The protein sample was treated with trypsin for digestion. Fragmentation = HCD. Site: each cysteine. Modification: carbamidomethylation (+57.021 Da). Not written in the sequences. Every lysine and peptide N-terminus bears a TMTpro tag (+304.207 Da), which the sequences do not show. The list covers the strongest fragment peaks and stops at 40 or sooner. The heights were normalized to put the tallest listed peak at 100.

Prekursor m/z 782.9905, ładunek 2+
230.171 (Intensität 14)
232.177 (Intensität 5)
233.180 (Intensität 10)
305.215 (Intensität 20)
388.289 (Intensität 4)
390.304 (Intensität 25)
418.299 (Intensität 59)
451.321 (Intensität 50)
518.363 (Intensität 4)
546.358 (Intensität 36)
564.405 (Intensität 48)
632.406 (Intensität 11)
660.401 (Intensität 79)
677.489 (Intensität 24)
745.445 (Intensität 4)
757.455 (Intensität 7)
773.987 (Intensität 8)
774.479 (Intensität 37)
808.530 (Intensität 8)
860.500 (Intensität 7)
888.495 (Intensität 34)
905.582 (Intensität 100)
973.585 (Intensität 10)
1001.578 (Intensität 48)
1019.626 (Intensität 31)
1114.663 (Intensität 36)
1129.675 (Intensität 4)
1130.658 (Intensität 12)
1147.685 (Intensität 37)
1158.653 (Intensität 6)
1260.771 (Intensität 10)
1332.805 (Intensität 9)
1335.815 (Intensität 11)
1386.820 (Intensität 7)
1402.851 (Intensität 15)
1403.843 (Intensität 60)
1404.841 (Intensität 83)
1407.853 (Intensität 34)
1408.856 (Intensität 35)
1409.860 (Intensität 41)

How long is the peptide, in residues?
The peptide is 8 residues long.

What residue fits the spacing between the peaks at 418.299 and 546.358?
gap=128.059; residue=glutamine (Q); residue mass=128.059

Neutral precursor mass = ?
1563.966 Da, i.e. (m/z − 1.00728) × 2.

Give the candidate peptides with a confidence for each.
1. IQNPMILK (confidence 99%)

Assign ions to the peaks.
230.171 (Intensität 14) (none)
232.177 (Intensität 5) (none)
233.180 (Intensität 10) (none)
305.215 (Intensität 20) (tag ion)
388.289 (Intensität 4) (none)
390.304 (Intensität 25) (a1)
418.299 (Intensität 59) (b1)
451.321 (Intensität 50) (y1)
518.363 (Intensität 4) (a2)
546.358 (Intensität 36) (b2)
564.405 (Intensität 48) (y2)
632.406 (Intensität 11) (a3)
660.401 (Intensität 79) (b3)
677.489 (Intensität 24) (y3)
745.445 (Intensität 4) (none)
757.455 (Intensität 7) (b4)
773.987 (Intensität 8) (prec-H2O^2+)
774.479 (Intensität 37) (prec-NH3^2+)
808.530 (Intensität 8) (y4)
860.500 (Intensität 7) (a5)
888.495 (Intensität 34) (b5)
905.582 (Intensität 100) (y5)
973.585 (Intensität 10) (a6)
1001.578 (Intensität 48) (b6)
1019.626 (Intensität 31) (y6)
1114.663 (Intensität 36) (b7)
1129.675 (Intensität 4) (none)
1130.658 (Intensität 12) (y7-NH3)
1147.685 (Intensität 37) (y7)
1158.653 (Intensität 6) (none)
1260.771 (Intensität 10) (none)
1332.805 (Intensität 9) (none)
1335.815 (Intensität 11) (none)
1386.820 (Intensität 7) (none)
1402.851 (Intensität 15) (none)
1403.843 (Intensität 60) (none)
1404.841 (Intensität 83) (none)
1407.853 (Intensität 34) (none)
1408.856 (Intensität 35) (none)
1409.860 (Intensität 41) (none)

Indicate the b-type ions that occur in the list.
b1, b2, b3, b4, b5, b6 and b7.

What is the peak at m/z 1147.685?
The m/z 1147.685 peak is y7, meaning the last 7 residues (QNPMILK), charge 1+.

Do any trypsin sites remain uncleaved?
No, none.

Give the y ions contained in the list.
y1, y2, y3, y4, y5, y6 and y7.